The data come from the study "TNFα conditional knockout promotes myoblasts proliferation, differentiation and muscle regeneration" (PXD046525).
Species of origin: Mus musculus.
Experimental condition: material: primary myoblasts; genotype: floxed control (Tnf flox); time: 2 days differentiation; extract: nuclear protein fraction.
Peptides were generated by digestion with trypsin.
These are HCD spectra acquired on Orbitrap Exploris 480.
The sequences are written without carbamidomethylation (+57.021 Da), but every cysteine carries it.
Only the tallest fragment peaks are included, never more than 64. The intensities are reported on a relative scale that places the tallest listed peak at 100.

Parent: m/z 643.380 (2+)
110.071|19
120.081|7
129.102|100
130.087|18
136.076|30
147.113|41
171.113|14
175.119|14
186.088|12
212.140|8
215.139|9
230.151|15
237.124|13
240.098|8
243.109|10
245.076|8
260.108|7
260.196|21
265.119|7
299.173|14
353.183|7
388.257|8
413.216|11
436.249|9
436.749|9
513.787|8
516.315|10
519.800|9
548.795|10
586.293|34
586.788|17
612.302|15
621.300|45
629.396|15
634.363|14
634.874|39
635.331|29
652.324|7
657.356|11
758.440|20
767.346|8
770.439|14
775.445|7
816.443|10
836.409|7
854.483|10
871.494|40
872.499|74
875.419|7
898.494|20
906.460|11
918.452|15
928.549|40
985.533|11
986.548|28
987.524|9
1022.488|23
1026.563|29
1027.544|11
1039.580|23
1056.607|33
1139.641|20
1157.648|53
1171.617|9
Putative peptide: KTQGLELQQIK
Posterior probability: 0.99
PTMs: none
Chemical formula: C56H100N16O18
Calculated mass: 1284.7402 Da
Matched intensity: 49%
Bonds covered: 9 of 10
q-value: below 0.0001
From protein: PX domain-containing protein kinase-like protein (Pxk, Q8BX57)
Precursor neutral mass: 1284.745 Da
Order taken from the database: G4-L5
Peak labels: y1 +K (147.11) | y2 +I (260.20) | y3 +Q (388.26) | y4 +Q (516.32) | y5 +L (629.40) | y6 +E (758.44) | y8 +GL (928.55) | y9 +Q (1056.61) | y10 +T (1157.65) | b2 +KT (230.15) | b6 (657.36) | b7 +L (770.44) | b8 +Q (898.49) | b9 +Q (1026.56) | b9^2+ (513.79) | b10 +I (1139.64) | y1-18 (129.10) | y1-17 (130.09) | y7-17 (854.48) | y9-17 (1039.58) | y9-18^2+ (519.80) | b2-18 (212.14) | precursor-18^2+ (634.36) | precursor-17^2+ (634.87) | int. QGL (299.17)